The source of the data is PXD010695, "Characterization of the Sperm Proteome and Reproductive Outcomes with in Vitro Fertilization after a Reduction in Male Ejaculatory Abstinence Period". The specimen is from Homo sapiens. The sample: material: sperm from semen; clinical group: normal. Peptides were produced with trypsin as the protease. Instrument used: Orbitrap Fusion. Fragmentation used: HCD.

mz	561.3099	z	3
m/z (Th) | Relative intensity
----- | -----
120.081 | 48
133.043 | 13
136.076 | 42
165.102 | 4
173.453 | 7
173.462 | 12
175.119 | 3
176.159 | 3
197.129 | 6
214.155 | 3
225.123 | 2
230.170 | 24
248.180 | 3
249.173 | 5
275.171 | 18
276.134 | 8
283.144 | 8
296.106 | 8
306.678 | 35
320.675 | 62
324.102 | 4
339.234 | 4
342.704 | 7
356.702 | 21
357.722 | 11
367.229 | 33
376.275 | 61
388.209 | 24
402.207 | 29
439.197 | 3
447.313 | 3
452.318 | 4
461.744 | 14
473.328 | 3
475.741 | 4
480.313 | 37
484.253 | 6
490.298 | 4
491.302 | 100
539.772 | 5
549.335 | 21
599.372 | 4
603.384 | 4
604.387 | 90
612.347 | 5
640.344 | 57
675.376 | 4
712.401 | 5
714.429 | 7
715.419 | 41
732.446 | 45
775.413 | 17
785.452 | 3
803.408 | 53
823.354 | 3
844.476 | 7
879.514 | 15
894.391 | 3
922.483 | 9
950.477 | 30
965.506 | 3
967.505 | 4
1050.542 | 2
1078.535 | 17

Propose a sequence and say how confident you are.
[+229.1629]-HIC[+57.0215]YFQIDK[+229.1629]
Confidence: 99%
Next best: none

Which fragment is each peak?
m/z 376.275: y1 +K[+229.1629]
m/z 491.302: y2 +D
m/z 604.387: y3 +I
m/z 732.446: y4 +Q
m/z 879.514: y5 +F
m/z 367.229: b1 +[+229.1629]-H
m/z 480.313: b2 +I
m/z 640.344: b3 +C[+57.0215]
m/z 320.675: b3^2
m/z 803.408: b4 +Y
m/z 402.207: b4^2
m/z 950.477: b5 +F
m/z 475.741: b5^2
m/z 1078.535: b6 +Q
m/z 539.772: b6^2
m/z 714.429: y4-18
m/z 715.419: y4-17
m/z 357.722: y4-18^2
m/z 339.234: a1
m/z 452.318: a2
m/z 612.347: a3
m/z 775.413: a4
m/z 922.483: a5
m/z 1050.542: a6
m/z 276.134: FQ internal
m/z 296.106: C[+57.0215]Y-28 internal
m/z 324.102: C[+57.0215]Y internal
m/z 439.197: YFQ internal
m/z 120.081: Imm-F
m/z 133.043: Imm-C(cam)
m/z 136.076: Imm-Y
m/z 230.170: tag ion

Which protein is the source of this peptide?
Dipeptidyl peptidase 4 (DPP4, P27487), residues 383 to 391.

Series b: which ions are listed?
b1, b2, b3, b4, b5 and b6.

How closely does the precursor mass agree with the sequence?
The error is +0.9 ppm, given a calculated m/z of 561.3094.

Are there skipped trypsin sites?
No.